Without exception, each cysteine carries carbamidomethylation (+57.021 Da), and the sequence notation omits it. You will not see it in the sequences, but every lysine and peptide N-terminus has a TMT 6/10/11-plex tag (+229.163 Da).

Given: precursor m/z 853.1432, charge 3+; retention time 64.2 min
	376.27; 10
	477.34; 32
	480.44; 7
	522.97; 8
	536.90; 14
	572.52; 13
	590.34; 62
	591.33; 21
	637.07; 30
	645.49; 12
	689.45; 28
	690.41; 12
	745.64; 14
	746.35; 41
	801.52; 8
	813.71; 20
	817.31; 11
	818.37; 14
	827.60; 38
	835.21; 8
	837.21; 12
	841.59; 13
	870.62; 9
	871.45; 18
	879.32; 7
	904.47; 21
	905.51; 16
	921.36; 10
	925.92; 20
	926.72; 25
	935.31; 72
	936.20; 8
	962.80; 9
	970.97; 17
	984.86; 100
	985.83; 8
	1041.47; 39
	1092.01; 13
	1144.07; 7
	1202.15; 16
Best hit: KEENLAEW[Dioxidation]YSQVITK
Probability correct: 90%
Close rivals: nothing close
PTMs: dioxidation on W8; Formula: C107[13C]12H188N23[15N]3O35; Precursor mass error: +1.3 ppm; Share of listed intensity explained: 72%; Protein: Bifunctional glutamate/proline--tRNA ligase (Eprs1, Q8CGC7); Species: Mus musculus; Observed mass: 2556.408 Da; Order not shown by the fragments: K1-E2, E3-N4, S10-Q11
Matched peaks: 376.27 -> y1 | 477.34 -> y2 | 590.34 -> y3 | 689.45 -> y4 | 904.47 -> y6 | 921.36 -> y13++ | 480.44 -> b4++ | 536.90 -> b5++ | 572.52 -> b6++ | 637.07 -> b7++ | 746.35 -> b8++ | 827.60 -> b9++ | 935.31 -> b11++ | 984.86 -> b12++ | 1041.47 -> b13++ | 1092.01 -> b14++ | 818.37 -> b9-H2O++ | 925.92 -> b11-H2O++ | 817.31 -> y5 or a3 | 591.33 -> y3 iso1 | 690.41 -> y4 iso1

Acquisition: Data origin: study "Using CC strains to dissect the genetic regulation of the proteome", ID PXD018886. The sample was prepared from Mus musculus. Sample conditions: material: liver; strain: Collaborative Cross inbred strains (mixed); mixed: 10 Collaborative Cross mice of both sexes plus pooled reference channel. Protein cleavage by trypsin. Which instrument and fragmentation? Orbitrap Fusion Lumos and CID. Fragments were measured at unit resolution, so match them within 0.5 m/z.